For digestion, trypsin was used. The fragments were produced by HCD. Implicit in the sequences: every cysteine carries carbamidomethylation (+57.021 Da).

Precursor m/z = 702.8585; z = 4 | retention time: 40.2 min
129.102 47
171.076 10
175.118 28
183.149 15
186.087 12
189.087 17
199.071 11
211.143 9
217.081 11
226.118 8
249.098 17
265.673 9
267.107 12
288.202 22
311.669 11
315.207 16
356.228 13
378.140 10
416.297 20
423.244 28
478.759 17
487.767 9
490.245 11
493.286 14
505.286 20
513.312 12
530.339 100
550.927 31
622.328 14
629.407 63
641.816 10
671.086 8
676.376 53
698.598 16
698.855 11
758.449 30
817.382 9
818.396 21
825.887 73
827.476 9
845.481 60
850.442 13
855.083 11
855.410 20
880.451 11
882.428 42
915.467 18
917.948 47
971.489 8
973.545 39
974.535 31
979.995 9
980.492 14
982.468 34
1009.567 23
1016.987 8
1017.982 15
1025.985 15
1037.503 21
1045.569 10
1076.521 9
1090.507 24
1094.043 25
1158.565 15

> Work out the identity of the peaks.
y1 175.118
y2 288.202
y3 416.297
y4 530.339
y4(2+) 265.673
y5 629.407
y5(2+) 315.207
y6 758.449
y7 845.481
y7(2+) 423.244
y8(2+) 487.767
y9 1045.569
y16(2+) 915.467
y17(2+) 979.995
y18(2+) 1037.503
y19(2+) 1094.043
y20(2+) 1158.565
y21(3+) 818.396
b3 356.228
b4 493.286
b5 622.328
b5(2+) 311.669
b7 850.442
b8(2+) 490.245
b14(2+) 825.887
b14(3+) 550.927
b15(2+) 882.428
b16(2+) 917.948
b17(2+) 982.468
b18(2+) 1025.985
b19(2+) 1090.507
y4-17 513.312
y7-18 827.476
y8-18(2+) 478.759
b2-17 211.143
b14-17(2+) 817.382
b18-18(2+) 1016.987
p-17(4+) 698.598
int ES-28 189.087
int ES-18 199.071
int ES 217.081
int HE-18 249.098
int HE 267.107
p-17(4+) isotope 698.855
y17(2+) isotope 980.492

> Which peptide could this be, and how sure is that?
KVQHELDEAEERADIAESQ[Deamidated]VNKLR [0.99]

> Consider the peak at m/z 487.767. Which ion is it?
m/z 487.767, ion y8(2+), the last 8 residues (ESQVNKLR), charge 2+.

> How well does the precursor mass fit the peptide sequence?
Referenced to the computed m/z of 702.8585, the error is 0.0 ppm.

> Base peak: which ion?
m/z 530.339 is labelled y4, which refers to the last 4 residues (NKLR), charge 1+.

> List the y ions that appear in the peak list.
y1, y2, y3, y4, y5, y6, y7, y8, y9, y16, y17, y18, y19, y20 and y21.